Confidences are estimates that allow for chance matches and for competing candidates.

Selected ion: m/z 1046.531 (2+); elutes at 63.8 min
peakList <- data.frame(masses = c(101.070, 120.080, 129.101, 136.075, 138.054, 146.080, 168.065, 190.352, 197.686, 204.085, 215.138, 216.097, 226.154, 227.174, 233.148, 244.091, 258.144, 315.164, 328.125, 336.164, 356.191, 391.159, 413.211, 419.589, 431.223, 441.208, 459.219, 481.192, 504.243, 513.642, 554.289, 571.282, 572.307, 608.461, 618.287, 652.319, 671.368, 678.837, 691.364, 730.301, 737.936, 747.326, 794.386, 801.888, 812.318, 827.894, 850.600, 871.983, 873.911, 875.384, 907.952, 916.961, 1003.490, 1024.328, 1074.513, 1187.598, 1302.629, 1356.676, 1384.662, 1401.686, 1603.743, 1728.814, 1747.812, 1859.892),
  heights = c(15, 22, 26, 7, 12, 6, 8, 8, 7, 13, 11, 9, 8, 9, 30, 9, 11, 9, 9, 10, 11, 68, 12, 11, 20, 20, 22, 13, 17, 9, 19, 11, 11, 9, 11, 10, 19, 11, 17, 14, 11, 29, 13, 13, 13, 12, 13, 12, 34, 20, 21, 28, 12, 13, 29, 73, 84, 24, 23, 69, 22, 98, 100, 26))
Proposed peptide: FDQLNEGAKALDVGSGSGILT, 99%
Modifications: none; Share of listed intensity explained: 57%; Cleavages seen: 13 of 20; From protein: Protein-L-isoaspartate(D-aspartate) O-methyltransferase (PCMT1, P15246); Order not shown by the fragments: F1-Q3, G7-A8, G14-G16, S17-G18, L20-T21
Peaks accounted for:
- imm. Q, 101.070
- imm. F, 120.080
- y2-H2O, 215.138
- DQ-CO internal, 216.097
- IL internal, 227.174
- y2, 233.148
- DQ internal, 244.091
- SGI internal, 258.144
- GSGI internal, 315.164
- QLN internal, 356.191
- b3, 391.159
- b4, 504.243
- b5, 618.287
- y8, 691.364
- b6-NH3, 730.301
- b6, 747.326
- b16^2, 801.888
- b18^2, 873.911
- b8, 875.384
- b9, 1003.490
- b10, 1074.513
- b11, 1187.598
- b12, 1302.629
- b13-NH3, 1384.662
- b13, 1401.686
- b18-H2O, 1728.814
- b19, 1859.892

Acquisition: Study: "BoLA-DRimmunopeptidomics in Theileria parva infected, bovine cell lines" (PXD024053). The sample analysed here came from Bos taurus. The peptides under study were measured in the absence of a protease digestion step.